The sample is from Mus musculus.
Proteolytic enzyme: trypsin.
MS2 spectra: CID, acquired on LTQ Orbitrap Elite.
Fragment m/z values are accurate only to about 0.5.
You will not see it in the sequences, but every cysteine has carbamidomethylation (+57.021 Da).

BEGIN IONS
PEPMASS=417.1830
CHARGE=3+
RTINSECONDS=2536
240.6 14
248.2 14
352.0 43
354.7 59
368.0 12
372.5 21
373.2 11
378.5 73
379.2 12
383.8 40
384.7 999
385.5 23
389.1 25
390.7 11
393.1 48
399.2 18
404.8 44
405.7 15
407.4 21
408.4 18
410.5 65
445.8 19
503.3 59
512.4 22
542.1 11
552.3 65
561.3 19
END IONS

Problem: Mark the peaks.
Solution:
354.7 → b5 2+
552.3 → b8 2+ +S[+79.9663]LD
389.1 → b6-H3PO4 2+
503.3 → b8-H3PO4 2+
384.7 → p-H3PO4 3+

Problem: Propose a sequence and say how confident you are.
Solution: {"RRS[+79.9663]LDS[+79.9663]LDK": 0.95, "RRS[+79.9663]LDS[+79.9663]IDK": 0.05}
The sequence fits with Ile and with Leu.

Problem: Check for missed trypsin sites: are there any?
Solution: 2 altogether: after R1 and R2.

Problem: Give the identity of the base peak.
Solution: The m/z 384.7 peak is p-H3PO4 3+, meaning the whole peptide after loss of phosphoric acid.

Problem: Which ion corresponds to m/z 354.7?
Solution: Peak at m/z 354.7, assigned b5 2+: the first 5 residues (RRSLD), charge 2+.